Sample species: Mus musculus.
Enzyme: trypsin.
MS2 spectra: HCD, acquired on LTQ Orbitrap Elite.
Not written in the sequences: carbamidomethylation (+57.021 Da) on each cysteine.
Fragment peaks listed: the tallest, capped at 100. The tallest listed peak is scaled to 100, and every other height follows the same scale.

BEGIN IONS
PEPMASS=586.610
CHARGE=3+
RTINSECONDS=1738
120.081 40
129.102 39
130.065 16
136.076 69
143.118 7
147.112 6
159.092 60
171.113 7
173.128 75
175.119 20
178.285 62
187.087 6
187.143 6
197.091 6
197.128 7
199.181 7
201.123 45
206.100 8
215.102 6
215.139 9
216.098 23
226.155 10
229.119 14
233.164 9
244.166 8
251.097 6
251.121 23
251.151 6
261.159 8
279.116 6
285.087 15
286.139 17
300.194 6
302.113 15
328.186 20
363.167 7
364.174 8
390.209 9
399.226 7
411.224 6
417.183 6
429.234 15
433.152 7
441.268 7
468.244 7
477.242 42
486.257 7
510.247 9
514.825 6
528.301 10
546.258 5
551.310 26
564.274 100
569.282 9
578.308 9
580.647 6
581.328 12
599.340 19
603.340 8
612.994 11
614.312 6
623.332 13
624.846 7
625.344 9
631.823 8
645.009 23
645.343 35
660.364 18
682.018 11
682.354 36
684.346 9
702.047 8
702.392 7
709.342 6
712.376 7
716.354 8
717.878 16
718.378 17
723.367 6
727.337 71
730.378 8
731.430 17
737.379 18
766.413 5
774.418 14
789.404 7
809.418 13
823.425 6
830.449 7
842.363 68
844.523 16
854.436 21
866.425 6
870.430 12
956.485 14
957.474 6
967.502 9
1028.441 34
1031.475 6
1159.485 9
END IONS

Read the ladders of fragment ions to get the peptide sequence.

The neutral mass is 1756.808 Da for the 3+ precursor at m/z 586.610.

y ions read from the C-terminal end; the starting point is water plus a proton (19.018):
y1 175.119: +156.101 = R
y3 390.209: +215.090 = a gap that fits N + T, or Q + S (order open)
y4 477.242: +87.033 = S
y5 564.274: +87.032 = S
y6 727.337: +163.063 = Y
y7 842.363: +115.026 = D
y8 1028.441: +186.078 = W
y9 1159.485: +131.044 = M
From the final y ion to the whole peptide (MH+): 598.33 = a stretch that the mass alone does not identify

From a start of one proton (1.007), the b ions read from the N-terminal end:
b2 201.123: +200.116 = a gap that fits L/I + S, or T + V (order open)
b4 429.234: +228.111 = a gap that fits D + L/I, or E + V, or M + P (order open)
b5 528.301: +99.067 = V
b6 599.340: +71.039 = A
b7 730.378: +131.038 = M

What the steps support is <200.116><228.111>VAMWDYSS<215.090>R; they leave the rest open.

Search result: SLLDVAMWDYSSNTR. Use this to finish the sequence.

SL accounts for the 200.116 gap (calc. 200.116).
LD accounts for the 228.111 gap (calc. 228.111).
NT accounts for the 215.090 gap (calc. 215.091).
Total: 1756.809 Da calculated, 1756.808 Da from the precursor.

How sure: 99%
Labelled peaks:
- y5, 564.274
- a2, 173.128
- y6, 727.337
- imm Y, 136.076
- y7, 842.363
- imm W, 159.092
- b2, 201.123
- y4, 477.242
- y8, 1028.441
- int(NT), 216.098
- int(LDV), 328.186
- y1, 175.119
- b6, 599.340
- int(DVA), 286.139
- b4, 429.234
- int(WD), 302.113
- int(LD), 229.119
- b6-18, 581.328
- b5, 528.301
- y9, 1159.485
- y3, 390.209
- y6^2+, 364.174
- b7, 730.378
- int(MWD), 433.152
- int(LDVA), 399.226
- int(VA-28), 143.118
- int(LLDV), 441.268
- b7-18, 712.376
- int(VA), 171.113
- int(DVAM), 417.183
- b4-18, 411.224
- int(DV), 215.102
- y5-18, 546.258